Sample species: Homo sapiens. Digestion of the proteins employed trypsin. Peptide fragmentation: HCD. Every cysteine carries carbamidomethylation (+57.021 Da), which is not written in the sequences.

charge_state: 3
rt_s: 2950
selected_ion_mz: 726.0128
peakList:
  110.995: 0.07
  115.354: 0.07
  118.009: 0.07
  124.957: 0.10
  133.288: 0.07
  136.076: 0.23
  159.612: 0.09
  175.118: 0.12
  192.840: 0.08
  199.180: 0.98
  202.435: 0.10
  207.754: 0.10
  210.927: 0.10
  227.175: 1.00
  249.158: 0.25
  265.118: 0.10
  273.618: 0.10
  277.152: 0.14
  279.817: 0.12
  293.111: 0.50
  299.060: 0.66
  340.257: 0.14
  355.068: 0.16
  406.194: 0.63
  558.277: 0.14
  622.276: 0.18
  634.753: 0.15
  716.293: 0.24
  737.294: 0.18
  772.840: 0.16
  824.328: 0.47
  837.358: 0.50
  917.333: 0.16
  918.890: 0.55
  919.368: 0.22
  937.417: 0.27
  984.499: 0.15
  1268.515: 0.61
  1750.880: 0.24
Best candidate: ILIYELYSEDLSDM[Oxidation]HYR
Chance of being right: 99%
Elemental formula: C98H146N22O32S; Theoretical neutral mass: 2175.0194 Da; Precursor mass error: -1.3 ppm; Intensity explained: 74%; Backbone bonds with an ion: 11 of 16; Protein: Intraflagellar transport protein 122 homolog (IFT122, Q9HBG6); Protein's organism: Homo sapiens; Observed mass: 2175.017 Da
Fragment matches:
136.076 → immonium Y
175.118 → y1
199.180 → a2
227.175 → b2
249.158 → int. IY-CO
265.118 → int. YE-CO
277.152 → int. IY
293.111 → int. YE
340.257 → b3
406.194 → int. IYE
558.277 → y4-CH4SO
622.276 → y4
634.753 → y10++
716.293 → y11++
737.294 → y5
772.840 → y12++
824.328 → y6
837.358 → y13++
918.890 → y14++
937.417 → y7
1268.515 → y10